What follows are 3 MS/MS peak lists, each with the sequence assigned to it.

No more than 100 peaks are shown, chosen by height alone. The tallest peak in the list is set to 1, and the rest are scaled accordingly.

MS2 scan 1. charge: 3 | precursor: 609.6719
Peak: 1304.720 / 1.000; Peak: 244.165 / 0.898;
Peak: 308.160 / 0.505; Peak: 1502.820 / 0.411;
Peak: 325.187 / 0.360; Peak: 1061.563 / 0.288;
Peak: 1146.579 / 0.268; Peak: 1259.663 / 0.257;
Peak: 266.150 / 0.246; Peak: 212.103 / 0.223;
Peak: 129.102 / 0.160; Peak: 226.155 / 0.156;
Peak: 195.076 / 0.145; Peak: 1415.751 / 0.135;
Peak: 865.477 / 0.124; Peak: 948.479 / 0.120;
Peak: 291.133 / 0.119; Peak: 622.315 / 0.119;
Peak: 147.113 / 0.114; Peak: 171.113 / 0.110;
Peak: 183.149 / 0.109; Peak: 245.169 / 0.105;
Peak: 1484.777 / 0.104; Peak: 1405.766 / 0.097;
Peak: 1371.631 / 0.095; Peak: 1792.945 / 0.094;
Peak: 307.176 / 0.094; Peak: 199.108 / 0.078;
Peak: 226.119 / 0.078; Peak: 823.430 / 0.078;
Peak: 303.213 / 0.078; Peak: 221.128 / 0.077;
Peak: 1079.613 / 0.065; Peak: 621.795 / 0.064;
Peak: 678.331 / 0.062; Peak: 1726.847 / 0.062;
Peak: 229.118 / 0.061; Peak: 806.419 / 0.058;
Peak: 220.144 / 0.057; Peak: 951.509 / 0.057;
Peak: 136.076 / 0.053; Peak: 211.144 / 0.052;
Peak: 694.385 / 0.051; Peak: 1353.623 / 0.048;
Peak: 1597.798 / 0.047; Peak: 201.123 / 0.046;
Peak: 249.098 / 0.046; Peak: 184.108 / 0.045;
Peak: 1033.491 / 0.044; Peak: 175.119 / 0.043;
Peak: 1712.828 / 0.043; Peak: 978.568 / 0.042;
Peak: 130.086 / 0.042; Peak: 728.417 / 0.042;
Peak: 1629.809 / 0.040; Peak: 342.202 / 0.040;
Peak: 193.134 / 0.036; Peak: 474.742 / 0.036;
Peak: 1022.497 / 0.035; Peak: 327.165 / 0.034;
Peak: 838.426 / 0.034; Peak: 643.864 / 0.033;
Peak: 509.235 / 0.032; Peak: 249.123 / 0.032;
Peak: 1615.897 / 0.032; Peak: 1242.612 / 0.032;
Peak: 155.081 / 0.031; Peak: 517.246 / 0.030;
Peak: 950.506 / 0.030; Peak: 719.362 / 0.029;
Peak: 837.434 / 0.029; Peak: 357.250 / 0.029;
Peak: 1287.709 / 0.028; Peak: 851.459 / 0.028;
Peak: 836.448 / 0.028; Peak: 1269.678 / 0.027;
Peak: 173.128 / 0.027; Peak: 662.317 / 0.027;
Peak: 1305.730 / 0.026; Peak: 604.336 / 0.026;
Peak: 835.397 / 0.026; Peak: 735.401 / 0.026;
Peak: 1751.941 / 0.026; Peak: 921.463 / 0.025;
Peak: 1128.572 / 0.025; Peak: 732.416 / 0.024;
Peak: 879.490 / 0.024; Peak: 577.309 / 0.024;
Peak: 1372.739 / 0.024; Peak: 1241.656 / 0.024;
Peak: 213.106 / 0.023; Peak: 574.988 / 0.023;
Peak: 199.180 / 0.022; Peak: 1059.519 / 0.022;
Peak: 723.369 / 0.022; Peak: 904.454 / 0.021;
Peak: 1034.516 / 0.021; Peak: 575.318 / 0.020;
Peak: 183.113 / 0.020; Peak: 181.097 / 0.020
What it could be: {"NPLPTPQTLHEELIPK": "very strong, 99%"}
Modifications: none | Calculated monoisotopic mass: 1825.9938 Da | Precursor mass error: +0.0 ppm | Neutral mass: 1825.994 Da
Peak annotations:
- 129.102: y1-H2O
- 130.086: y1-NH3
- 147.113: y1
- 171.113: internal PT-CO
- 181.097: internal PT-H2O
- 183.149: internal PL-CO
- 184.108: a2
- 195.076: b2-NH3
- 199.108: internal PT
- 211.144: internal PL
- 212.103: b2
- 213.106: b2 isotope
- 226.119: internal PQ
- 226.155: y2-H2O
- 244.165: y2
- 245.169: y2 isotope
- 307.176: b3-H2O
- 308.160: b3-NH3
- 325.187: b3
- 327.165: internal TPQ
- 357.250: y3
- 509.235: internal LHEE
- 577.309: internal PQTLH
- 604.336: y10++
- 643.864: y11-H2O++
- 694.385: y12-H2O++
- 728.417: y6
- 865.477: y7
- 978.568: y8
- 1079.613: y9
- 1304.720: y11
- 1305.730: y11 isotope
- 1405.766: y12
- 1502.820: y13
- 1615.897: y14

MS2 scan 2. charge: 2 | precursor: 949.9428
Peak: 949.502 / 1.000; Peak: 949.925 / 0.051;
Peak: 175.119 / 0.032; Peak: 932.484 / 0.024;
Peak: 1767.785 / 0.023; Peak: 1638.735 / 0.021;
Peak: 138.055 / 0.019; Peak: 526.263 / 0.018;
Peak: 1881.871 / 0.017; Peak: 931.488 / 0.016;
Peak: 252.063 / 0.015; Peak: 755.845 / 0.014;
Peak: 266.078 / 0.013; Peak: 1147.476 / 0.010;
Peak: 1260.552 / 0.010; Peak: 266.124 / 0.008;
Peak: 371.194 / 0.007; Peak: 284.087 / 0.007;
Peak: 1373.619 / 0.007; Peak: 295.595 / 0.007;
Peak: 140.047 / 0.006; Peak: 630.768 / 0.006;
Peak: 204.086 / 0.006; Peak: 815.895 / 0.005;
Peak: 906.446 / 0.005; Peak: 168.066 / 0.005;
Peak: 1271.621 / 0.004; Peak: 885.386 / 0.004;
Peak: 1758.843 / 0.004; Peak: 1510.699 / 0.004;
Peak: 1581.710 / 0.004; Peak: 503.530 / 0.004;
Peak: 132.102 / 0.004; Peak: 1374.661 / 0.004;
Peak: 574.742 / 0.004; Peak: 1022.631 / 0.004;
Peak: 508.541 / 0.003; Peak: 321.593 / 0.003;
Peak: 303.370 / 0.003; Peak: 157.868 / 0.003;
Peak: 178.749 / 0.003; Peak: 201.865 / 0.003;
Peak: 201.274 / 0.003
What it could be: {"TPAAC(cam)QHHEDILHQEL": "strong, 90%"}
Modifications: carbamidomethylation on C5 | Calculated monoisotopic mass: 1897.8741 Da | Precursor mass error: -1.6 ppm | Neutral mass: 1897.871 Da
Peak annotations:
- 132.102: y1
- 371.194: y3-H2O
- 526.263: y4
- 630.768: b11++
- 755.845: b13++
- 885.386: b8-H2O
- 1147.476: b10
- 1260.552: b11
- 1373.619: b12
- 1510.699: b13
- 1638.735: b14
- 1767.785: b15

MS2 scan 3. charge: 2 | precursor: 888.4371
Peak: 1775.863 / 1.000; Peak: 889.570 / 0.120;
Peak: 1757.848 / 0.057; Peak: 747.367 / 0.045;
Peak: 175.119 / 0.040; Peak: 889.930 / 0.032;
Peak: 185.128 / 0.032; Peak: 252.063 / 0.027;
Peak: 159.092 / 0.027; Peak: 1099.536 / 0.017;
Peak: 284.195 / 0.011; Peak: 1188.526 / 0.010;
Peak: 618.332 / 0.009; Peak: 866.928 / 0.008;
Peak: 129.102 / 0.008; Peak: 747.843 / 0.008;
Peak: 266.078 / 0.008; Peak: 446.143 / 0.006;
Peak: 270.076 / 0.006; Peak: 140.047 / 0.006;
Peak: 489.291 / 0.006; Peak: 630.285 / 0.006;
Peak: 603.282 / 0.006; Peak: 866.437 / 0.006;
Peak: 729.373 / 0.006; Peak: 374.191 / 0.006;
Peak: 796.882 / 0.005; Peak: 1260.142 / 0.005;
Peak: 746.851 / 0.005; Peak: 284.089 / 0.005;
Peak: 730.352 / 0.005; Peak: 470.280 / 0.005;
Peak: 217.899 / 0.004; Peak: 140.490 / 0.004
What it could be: {"IAVWTGNATDEEGTRR": "strong, 90%"}
Modifications: none | Calculated monoisotopic mass: 1774.8598 Da | Precursor mass error: -0.1 ppm | Neutral mass: 1774.860 Da
Peak annotations:
- 159.092: W immonium
- 175.119: y1
- 185.128: b2
- 284.195: b3
- 470.280: b4
- 489.291: y4
- 603.282: y11++
- 618.332: y5
- 729.373: y6-H2O
- 730.352: y6-NH3
- 746.851: y13++
- 747.367: y6
- 1188.526: y11-NH3
- 1775.863: p

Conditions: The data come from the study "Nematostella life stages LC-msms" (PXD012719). The origin of the sample is Nematostella vectensis. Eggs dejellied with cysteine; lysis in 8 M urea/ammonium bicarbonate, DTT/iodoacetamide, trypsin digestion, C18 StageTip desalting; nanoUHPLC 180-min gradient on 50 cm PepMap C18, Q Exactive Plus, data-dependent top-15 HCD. The protease here was trypsin. Charge deconvolution was applied to those fragments whose charge was readable.